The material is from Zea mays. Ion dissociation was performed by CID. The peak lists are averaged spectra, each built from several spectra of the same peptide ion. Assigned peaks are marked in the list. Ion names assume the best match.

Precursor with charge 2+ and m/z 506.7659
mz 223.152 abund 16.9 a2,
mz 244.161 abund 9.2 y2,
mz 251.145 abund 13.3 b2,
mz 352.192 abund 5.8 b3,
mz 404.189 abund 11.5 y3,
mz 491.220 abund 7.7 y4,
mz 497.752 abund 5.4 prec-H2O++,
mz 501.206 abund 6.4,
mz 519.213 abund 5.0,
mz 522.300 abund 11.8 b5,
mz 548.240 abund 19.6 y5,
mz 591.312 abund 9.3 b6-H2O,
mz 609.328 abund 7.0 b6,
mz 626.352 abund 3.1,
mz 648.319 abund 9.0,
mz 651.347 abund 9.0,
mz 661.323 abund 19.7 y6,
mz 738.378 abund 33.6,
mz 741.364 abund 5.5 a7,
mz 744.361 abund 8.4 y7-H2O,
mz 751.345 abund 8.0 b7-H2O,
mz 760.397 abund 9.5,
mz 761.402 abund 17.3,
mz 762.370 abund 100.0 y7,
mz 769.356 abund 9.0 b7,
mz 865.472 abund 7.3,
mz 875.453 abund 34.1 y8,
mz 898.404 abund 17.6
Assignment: HITLGSC[Carbamidomethyl]PK [99%]
Elemental formula: C43H73N13O13S; Calculated monoisotopic mass: 1011.5172 Da; Explained intensity: 72%; Cleavages seen: 7 of 8